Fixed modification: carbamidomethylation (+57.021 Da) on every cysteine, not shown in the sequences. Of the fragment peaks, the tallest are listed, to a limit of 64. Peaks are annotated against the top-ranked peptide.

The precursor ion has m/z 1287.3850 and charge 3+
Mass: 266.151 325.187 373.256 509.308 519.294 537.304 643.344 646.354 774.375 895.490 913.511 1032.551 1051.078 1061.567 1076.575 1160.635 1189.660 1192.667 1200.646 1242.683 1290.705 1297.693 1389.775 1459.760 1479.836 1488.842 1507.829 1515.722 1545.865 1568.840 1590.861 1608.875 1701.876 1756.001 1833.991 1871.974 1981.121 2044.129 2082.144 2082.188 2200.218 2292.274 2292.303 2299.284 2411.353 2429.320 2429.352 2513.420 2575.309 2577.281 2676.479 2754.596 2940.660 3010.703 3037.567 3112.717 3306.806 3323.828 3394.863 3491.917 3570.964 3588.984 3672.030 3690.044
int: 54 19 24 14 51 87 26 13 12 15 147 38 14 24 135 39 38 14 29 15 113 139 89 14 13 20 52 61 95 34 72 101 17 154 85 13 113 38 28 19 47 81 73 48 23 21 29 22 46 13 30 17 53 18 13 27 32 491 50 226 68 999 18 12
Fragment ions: PPA internal (266.151), y3 (373.256), a6 (509.308), b6-H2O (519.294), b6 (537.304), y6 (646.354), y9 (913.511), y10 (1076.575), y11 (1189.660), y12 (1290.705), y13 (1389.775), y14 (1488.842), y15 (1545.865), b16 (1568.840), y17 (1756.001), y19 (1981.121), y20 (2082.144), y22 (2292.303), y23-H2O (2411.353), y23 (2429.352), y26 (2754.596), y28 (2940.660), y32-NH3 (3306.806), y32 (3323.828), y33 (3394.863), y34 (3491.917), y35-H2O (3570.964), y35 (3588.984), y36-H2O (3672.030), y36 (3690.044)
Proposed sequence: LGTPPAPNTAGELIVHPITPQPIGVVTIYPGISADVVR
Posterior probability: 99%
Modifications: none
Elemental formula: C177H287N45O51
Calculated mass: 3859.1248 Da
Matched intensity: 73%
Bonds covered: 21 of 37
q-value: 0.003
Neutral mass: 3859.133 Da
Residues the ladder does not order: L1-G2, P7-A10, G11-E12, L13-V15, P17-I18, P20-Q21, P22-I23, P30-I32, S33-D35, V36-R38

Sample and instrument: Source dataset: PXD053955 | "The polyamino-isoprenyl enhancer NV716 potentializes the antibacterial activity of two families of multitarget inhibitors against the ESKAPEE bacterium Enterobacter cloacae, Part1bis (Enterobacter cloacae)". Taxonomy: Enterobacter cloacae. Protease used: trypsin. Tandem mass spectra were obtained on Q Exactive Plus. Note that fragments of known charge are reported as if singly charged.